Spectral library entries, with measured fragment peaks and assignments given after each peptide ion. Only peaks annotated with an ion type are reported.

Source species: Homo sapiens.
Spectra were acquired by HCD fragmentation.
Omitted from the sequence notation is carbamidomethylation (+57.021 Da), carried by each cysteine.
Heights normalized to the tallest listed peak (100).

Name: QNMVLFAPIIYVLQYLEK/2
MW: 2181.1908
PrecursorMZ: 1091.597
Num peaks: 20
120.081 3 F immonium
324.228 14 int PII
376.223 7 int IYV
389.241 7 y3
405.214 6 int LQY
487.293 19 int PIIY
504.282 5 int YVLQ
552.304 15 y4
586.359 24 int PIIYV
663.338 6 y5-NH3
680.363 18 y5
699.446 16 int PIIYVL
793.446 29 y6
892.516 14 y7
1055.575 23 y8
1168.665 12 y9
1378.802 100 y11
1449.839 48 y12
1596.909 39 y13
1709.988 10 y14
Confidence in the match: high, 90%

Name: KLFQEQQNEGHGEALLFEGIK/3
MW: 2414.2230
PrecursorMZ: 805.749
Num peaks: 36
242.186 28 b2
260.197 9 y2
261.158 14 int LF
276.134 22 int FQ
317.218 64 y3
446.255 31 y4
593.325 36 y5
607.333 34 y11++
646.359 10 b5
670.324 46 b11++
706.411 23 y6
754.349 35 b13-H2O++
757.379 18 y14++
763.355 39 b13++
798.874 37 b14++
799.746 36 precursor-H2O+++
855.412 44 b15++
876.935 20 y16-NH3++
890.544 35 y8
911.961 38 b16++
912.457 48 b16++ 13C
941.457 20 y17-NH3++
949.971 33 y17++
998.486 86 b8-H2O
1004.984 13 y18-H2O++
1005.491 26 y18-NH3++
1013.988 24 y18++
1019.561 23 y9
1070.016 10 b19-NH3++
1076.597 97 y10
1078.521 33 b19++
1087.529 100 y19++
1144.070 36 y20++
1145.556 27 b9
1202.569 28 b10
1270.683 26 y12
Confidence in the match: very high, 99%

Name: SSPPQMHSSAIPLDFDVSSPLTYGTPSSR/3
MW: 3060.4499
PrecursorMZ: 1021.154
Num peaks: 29
120.080 6 F immonium
183.148 14 int IP-CO
211.143 12 int IP
326.169 31 int PLD
378.127 5 int DFD
446.234 37 y4
473.236 7 int PLDF
539.778 10 y10++
547.283 5 y5
588.264 57 int PLDFD
604.302 29 y6
687.331 12 int PLDFDV
765.332 6 b7
767.364 22 y7
868.410 20 y8
905.420 8 b17++
969.971 7 y18++
970.473 10 y18++ 13C
992.419 8 b10-H2O
1010.431 21 b10
1078.547 81 y10
1105.500 7 b11-H2O
1123.515 100 b11
1165.577 29 y11
1252.610 51 y12
1333.660 6 b13
1351.682 9 y13
1448.675 5 b14
1466.703 9 y14
Confidence in the match: very high, 99%